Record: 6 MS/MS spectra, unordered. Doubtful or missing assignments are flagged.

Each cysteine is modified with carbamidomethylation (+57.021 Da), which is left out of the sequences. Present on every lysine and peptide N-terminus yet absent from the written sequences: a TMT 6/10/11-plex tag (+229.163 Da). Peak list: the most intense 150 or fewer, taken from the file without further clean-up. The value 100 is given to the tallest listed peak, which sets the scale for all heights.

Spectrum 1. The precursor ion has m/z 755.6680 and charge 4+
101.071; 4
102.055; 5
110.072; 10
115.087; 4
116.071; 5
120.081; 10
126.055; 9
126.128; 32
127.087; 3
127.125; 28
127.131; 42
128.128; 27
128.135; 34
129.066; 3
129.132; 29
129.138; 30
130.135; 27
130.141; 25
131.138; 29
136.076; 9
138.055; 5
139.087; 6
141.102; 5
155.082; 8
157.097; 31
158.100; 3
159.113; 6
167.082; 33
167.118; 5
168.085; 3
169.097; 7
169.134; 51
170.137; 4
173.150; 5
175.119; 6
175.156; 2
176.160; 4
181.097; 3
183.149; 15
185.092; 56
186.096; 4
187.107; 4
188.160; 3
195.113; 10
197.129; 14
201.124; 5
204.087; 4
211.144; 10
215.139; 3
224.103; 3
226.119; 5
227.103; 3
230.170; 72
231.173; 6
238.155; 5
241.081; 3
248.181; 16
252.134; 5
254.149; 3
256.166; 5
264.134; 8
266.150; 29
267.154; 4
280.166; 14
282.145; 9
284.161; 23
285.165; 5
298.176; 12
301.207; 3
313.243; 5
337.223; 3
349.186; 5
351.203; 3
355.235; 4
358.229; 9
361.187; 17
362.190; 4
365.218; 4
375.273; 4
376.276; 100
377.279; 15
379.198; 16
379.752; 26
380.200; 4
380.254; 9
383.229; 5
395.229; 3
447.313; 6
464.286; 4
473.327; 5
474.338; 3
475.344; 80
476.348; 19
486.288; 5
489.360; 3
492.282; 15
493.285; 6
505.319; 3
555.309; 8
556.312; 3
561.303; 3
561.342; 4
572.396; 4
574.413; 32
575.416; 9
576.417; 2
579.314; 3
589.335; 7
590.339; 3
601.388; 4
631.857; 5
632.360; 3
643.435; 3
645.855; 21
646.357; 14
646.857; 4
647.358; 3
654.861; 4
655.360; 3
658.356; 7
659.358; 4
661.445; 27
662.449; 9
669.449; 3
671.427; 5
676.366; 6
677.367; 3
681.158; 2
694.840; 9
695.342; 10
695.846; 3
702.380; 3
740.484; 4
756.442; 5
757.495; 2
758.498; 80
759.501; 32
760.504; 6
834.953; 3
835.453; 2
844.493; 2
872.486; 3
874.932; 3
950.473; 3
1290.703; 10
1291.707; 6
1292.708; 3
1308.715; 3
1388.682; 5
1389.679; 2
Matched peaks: nothing assigned
Best match: unidentified

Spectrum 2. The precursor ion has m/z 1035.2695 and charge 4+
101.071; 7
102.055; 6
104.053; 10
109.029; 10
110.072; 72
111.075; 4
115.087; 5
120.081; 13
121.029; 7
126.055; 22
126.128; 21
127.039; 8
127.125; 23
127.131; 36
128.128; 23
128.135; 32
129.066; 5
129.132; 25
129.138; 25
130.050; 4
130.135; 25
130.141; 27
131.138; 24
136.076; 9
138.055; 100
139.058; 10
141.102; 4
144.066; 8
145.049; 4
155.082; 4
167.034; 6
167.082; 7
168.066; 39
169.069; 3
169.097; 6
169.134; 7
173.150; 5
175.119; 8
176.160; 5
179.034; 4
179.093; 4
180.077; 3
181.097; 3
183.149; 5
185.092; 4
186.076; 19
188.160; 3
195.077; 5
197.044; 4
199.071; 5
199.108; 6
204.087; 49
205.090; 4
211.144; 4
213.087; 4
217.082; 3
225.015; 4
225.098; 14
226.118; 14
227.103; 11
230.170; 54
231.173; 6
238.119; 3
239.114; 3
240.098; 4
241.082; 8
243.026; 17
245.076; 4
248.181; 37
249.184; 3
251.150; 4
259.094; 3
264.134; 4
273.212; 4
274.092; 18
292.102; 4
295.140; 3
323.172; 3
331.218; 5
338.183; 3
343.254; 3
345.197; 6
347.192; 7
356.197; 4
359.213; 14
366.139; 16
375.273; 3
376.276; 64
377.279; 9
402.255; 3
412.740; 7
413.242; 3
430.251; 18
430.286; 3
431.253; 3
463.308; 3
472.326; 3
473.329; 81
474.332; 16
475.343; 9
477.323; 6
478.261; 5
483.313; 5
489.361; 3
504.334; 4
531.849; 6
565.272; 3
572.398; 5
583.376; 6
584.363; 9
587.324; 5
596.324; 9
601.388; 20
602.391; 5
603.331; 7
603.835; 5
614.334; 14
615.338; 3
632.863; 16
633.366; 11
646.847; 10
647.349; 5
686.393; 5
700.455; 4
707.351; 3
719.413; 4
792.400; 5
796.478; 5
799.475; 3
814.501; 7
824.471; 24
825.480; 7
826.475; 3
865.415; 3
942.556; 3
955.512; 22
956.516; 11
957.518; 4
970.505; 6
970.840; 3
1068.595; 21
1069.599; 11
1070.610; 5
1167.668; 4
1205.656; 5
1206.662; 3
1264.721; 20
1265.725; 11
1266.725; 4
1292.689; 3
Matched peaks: nothing assigned
Best match: not identified

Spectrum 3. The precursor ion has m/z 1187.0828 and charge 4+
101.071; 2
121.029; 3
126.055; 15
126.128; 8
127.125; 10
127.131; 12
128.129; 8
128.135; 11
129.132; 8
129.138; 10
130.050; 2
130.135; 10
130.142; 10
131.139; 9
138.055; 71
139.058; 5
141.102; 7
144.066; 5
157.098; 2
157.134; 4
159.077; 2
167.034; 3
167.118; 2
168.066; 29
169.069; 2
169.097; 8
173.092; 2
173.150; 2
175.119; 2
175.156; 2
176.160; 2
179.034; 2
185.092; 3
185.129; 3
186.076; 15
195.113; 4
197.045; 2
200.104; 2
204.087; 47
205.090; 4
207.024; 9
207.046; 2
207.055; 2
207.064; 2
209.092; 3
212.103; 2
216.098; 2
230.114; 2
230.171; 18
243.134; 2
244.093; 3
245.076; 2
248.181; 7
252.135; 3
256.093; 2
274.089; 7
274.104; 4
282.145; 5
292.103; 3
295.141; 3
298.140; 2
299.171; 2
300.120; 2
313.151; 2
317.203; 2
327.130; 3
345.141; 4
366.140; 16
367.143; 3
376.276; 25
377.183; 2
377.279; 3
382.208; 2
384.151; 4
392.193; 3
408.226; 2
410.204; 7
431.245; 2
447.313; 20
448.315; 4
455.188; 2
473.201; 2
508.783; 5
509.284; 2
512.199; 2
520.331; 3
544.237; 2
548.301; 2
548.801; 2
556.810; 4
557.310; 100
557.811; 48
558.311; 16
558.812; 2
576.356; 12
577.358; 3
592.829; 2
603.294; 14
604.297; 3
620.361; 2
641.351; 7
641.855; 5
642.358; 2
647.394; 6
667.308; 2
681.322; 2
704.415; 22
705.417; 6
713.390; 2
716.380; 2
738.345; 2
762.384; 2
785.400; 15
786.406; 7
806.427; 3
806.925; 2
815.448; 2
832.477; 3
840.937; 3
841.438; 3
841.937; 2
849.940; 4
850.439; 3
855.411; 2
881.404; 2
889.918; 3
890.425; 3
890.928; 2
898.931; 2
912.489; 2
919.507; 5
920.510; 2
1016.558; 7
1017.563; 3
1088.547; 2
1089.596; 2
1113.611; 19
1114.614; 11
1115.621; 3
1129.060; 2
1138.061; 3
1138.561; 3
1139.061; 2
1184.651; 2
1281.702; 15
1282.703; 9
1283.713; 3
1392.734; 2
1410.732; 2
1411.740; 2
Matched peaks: nothing assigned
Best match: no confident match

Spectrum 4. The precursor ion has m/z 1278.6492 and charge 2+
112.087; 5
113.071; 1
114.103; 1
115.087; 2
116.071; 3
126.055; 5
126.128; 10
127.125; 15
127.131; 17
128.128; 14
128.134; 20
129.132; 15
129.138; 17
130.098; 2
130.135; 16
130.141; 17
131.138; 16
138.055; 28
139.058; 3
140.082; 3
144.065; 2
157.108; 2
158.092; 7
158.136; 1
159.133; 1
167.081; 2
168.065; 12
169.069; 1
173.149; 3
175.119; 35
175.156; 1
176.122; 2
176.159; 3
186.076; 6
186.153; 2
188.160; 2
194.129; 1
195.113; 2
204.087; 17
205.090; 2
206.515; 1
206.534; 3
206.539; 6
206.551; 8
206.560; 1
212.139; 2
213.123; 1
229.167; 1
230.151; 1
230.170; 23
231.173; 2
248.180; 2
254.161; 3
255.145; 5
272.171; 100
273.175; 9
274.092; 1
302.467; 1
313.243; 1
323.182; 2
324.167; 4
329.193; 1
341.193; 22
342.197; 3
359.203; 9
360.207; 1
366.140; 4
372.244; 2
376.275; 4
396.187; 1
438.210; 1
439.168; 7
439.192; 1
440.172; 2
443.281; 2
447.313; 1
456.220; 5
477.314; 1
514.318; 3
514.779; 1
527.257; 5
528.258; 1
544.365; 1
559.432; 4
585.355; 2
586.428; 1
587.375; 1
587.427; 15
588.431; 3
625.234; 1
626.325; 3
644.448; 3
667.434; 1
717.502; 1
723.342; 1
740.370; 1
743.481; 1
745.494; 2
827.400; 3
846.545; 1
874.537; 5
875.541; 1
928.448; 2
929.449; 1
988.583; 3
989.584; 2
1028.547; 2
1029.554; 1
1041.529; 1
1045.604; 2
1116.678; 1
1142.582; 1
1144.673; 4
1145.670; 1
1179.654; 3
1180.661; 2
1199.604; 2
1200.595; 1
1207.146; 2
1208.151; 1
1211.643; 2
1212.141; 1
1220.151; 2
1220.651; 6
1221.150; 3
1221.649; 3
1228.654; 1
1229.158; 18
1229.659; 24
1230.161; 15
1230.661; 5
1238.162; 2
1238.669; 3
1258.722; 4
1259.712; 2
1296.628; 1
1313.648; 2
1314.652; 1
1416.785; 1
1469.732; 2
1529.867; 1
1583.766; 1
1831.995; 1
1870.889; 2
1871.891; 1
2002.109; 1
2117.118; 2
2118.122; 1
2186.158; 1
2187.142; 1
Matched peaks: 175.119 -> y1; 272.171 -> y2; 439.168 -> y3; 625.234 -> y5; 587.427 -> b1; 644.448 -> b2; 745.494 -> b3; 874.537 -> b4; 988.583 -> b5; 1045.604 -> b6; 1144.673 -> b7; 1258.722 -> b8; 1416.785 -> b10; 1529.867 -> b11; 1831.995 -> b14; 2002.109 -> b16; 2117.118 -> b17; 157.108 -> y1-H2O; 158.092 -> y1-NH3; 254.161 -> y2-H2O; 255.145 -> y2-NH3; 341.193 -> y3-H3PO4; 456.220 -> y4-H3PO4; 527.257 -> y5-H3PO4; 626.325 -> y6-H3PO4; 740.370 -> y7-H3PO4; 827.400 -> y8-H3PO4; 928.448 -> y9-H3PO4; 1041.529 -> y10-H3PO4; 1199.604 -> y12-H3PO4; 1313.648 -> y13-H3PO4; 1469.732 -> y15-H3PO4; 1583.766 -> y16-H3PO4; 1870.889 -> y19-H3PO4; 2186.158 -> b18-H3PO4; 559.432 -> a1; 717.502 -> a3; 846.545 -> a4; 1116.678 -> a7; 1229.158 -> precursor-H3PO4^2+; 112.087 -> immonium R-NH3; 230.170 -> whole tag; 126.128 -> tag reporter; 127.125 -> tag reporter; 127.131 -> tag reporter; 128.128 -> tag reporter; 128.134 -> tag reporter; 129.132 -> tag reporter; 129.138 -> tag reporter; 130.135 -> tag reporter; 130.141 -> tag reporter; 131.138 -> tag reporter; 176.122 -> y1 13C; 231.173 -> whole tag 13C; 273.175 -> y2 13C; 342.197 -> y3-H3PO4 13C; 440.172 -> y3 13C; 528.258 -> y5-H3PO4 13C; 588.431 -> b1 13C; 875.541 -> b4 13C; 929.449 -> y9-H3PO4 13C; 989.584 -> b5 13C; 1145.670 -> b7 13C; 1200.595 -> y12-H3PO4 13C; 1229.659 -> precursor-H3PO4^2+ 13C; 1230.161 -> precursor-H3PO4^2+ 13C2; 1230.661 -> precursor-H3PO4^2+ 13C3; 1259.712 -> b8 13C; 1314.652 -> y13-H3PO4 13C; 1871.891 -> y19-H3PO4 13C; 2118.122 -> b17 13C; 2187.142 -> b18-H3PO4 13C
Best match: KGTENGVNGTLTSNVADS[Phospho]PR selected as M+1 (99%)
Elemental formula: C97[13C]8H178N29[15N]2O40P
Monoisotopic mass: 2554.2794 Da
Matched intensity: 72%
Protein: Translocating chain-associated membrane protein 1 (TRAM1, Q15629)

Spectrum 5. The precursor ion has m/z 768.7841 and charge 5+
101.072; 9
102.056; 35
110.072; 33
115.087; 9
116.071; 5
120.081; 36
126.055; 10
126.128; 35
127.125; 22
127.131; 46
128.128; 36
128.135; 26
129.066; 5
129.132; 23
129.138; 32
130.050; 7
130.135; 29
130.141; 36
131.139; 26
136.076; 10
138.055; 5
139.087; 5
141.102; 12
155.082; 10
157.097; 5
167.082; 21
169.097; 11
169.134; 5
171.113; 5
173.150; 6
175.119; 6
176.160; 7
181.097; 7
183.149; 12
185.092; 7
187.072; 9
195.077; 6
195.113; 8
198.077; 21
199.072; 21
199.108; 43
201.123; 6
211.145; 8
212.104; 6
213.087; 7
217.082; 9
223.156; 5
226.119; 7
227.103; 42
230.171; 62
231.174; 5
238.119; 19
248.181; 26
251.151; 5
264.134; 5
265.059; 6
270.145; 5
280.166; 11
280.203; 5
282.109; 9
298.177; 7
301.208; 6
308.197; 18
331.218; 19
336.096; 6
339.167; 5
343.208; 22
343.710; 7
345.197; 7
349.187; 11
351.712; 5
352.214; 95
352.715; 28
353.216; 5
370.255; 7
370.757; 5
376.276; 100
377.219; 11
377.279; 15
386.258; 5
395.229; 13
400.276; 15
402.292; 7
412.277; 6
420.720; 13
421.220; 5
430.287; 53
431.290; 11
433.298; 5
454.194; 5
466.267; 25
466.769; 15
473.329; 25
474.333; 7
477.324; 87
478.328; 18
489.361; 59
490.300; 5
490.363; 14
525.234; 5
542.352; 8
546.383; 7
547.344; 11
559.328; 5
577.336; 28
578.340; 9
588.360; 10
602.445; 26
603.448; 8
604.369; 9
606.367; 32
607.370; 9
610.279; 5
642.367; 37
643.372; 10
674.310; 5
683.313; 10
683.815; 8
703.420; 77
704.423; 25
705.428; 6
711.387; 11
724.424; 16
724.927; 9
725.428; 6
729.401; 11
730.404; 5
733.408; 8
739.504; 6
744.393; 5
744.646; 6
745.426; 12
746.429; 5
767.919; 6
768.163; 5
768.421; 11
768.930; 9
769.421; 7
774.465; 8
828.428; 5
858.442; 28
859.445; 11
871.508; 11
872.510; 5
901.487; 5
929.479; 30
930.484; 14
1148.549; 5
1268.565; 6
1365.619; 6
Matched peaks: nothing assigned
Best match: unassigned

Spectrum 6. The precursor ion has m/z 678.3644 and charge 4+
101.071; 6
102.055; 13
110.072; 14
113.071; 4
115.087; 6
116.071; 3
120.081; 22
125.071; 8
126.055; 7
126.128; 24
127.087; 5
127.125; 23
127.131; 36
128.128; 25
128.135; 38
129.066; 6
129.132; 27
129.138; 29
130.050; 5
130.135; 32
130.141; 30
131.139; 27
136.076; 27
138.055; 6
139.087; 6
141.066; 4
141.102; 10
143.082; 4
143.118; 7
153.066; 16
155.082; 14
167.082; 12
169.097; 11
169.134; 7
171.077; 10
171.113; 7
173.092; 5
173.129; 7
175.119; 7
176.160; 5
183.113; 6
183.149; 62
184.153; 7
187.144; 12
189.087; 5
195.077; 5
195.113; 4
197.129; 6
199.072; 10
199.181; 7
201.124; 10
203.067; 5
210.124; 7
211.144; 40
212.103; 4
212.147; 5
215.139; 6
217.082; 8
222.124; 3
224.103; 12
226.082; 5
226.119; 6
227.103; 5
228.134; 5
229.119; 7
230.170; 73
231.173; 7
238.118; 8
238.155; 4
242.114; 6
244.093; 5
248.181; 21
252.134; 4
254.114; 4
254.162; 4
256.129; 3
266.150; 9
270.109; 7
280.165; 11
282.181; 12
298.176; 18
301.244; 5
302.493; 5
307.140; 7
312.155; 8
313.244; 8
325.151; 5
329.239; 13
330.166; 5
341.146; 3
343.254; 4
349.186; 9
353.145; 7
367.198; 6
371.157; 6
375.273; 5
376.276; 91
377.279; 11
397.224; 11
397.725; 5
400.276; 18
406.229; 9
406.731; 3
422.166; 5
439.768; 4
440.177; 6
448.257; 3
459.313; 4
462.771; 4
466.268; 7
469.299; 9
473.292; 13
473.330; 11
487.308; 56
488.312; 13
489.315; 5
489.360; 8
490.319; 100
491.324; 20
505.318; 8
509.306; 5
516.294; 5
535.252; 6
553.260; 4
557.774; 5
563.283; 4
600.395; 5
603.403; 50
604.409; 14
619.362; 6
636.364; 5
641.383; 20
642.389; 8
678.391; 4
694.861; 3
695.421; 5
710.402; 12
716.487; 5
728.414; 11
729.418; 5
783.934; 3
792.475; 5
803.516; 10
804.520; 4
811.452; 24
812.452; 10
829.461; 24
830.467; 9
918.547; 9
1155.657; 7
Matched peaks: 376.276 -> y1; 490.319 -> y2; 603.403 -> y3; 716.487 -> y4; 803.516 -> y5; 918.547 -> y6; 509.306 -> y7^2+; 329.239 -> b1; 400.276 -> b2; 487.308 -> b3; 641.383 -> b5; 728.414 -> b6; 829.461 -> b7; 473.292 -> y2-NH3; 469.299 -> b3-H2O; 710.402 -> b6-H2O; 811.452 -> b7-H2O; 301.244 -> a1; 459.313 -> a3; 224.103 -> internal SPG-H2O; 238.118 -> internal ASP-H2O; 242.114 -> internal SPG; 256.129 -> internal ASP; 282.181 -> internal APL; 312.155 -> internal TID-H2O; 330.166 -> internal TID; 230.170 -> whole tag; 126.128 -> tag reporter; 127.125 -> tag reporter; 127.131 -> tag reporter; 128.128 -> tag reporter; 128.135 -> tag reporter; 129.132 -> tag reporter; 129.138 -> tag reporter; 130.135 -> tag reporter; 130.141 -> tag reporter; 131.139 -> tag reporter; 231.173 -> whole tag 13C; 377.279 -> y1 13C; 488.312 -> b3 13C; 489.315 -> b3 13C2; 491.324 -> y2 13C; 604.409 -> y3 13C; 642.389 -> b5 13C; 729.418 -> b6 13C; 804.520 -> y5 13C; 812.452 -> b7-H2O 13C; 830.467 -> b7 13C
Best match: VASPGSTIDTAPLS[Phospho]SVDSLINK (35%); else VASPGSTIDTAPLSS[Phospho]VDSLINK (30%); else VASPGSTIDT[Phospho]APLSSVDSLINK (25%)
Too few site-determining ions to place the modification firmly.
Protein: Cingulin (CGN, Q9P2M7)

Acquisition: The sample was prepared from Homo sapiens. Instrument for these spectra: Q Exactive.